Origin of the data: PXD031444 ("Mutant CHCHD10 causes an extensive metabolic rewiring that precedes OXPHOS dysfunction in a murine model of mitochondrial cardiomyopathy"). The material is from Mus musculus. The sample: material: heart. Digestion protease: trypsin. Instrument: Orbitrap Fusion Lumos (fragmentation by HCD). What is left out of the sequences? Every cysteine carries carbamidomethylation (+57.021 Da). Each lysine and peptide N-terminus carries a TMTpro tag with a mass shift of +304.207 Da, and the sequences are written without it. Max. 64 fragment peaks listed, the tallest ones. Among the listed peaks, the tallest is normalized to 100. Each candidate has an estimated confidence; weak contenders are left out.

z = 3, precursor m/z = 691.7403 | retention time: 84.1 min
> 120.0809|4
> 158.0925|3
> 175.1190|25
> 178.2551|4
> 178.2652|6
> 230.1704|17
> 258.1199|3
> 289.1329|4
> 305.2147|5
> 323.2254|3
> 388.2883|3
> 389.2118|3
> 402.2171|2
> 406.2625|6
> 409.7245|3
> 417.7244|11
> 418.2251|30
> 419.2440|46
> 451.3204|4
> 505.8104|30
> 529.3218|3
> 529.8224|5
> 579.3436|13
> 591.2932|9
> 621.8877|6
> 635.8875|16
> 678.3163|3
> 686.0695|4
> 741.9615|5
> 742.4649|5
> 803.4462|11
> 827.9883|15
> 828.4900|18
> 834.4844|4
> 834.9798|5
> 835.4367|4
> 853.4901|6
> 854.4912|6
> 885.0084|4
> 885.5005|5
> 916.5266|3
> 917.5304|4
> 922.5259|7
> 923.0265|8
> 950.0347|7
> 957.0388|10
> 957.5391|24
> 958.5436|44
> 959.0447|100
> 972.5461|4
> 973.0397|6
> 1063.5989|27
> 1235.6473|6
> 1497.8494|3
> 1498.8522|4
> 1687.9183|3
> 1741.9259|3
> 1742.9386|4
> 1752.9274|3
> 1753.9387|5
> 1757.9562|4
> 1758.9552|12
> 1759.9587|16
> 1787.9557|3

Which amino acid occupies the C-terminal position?
R (arginine).

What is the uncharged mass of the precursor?
Neutral mass: 2072.199 Da; formula: (m/z − 1.00728) × 3.

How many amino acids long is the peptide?
Number of residues: 13.

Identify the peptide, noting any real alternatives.
- TKGDFILVGDLMR - near certain, 99%

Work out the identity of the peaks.
immonium F at 120.08, y1-NH3 at 158.09, y1 at 175.12, y2-NH3 at 289.13, tag ion at 305.21, y3-NH3 at 402.22, b1 at 406.26, y3 at 419.24, b4++ at 505.81, b5++ at 579.34, y5 at 591.29, b6++ at 635.89, precursor-NH3+++ at 686.07, b8++ at 741.96, b8++ isotope at 742.46, y7 at 803.45, b10++ at 827.99, b10++ isotope at 828.49, y12++ at 834.48, y12++ isotope at 834.98, y8 at 916.53, y8 isotope at 917.53, y9 at 1063.60, y11 at 1235.65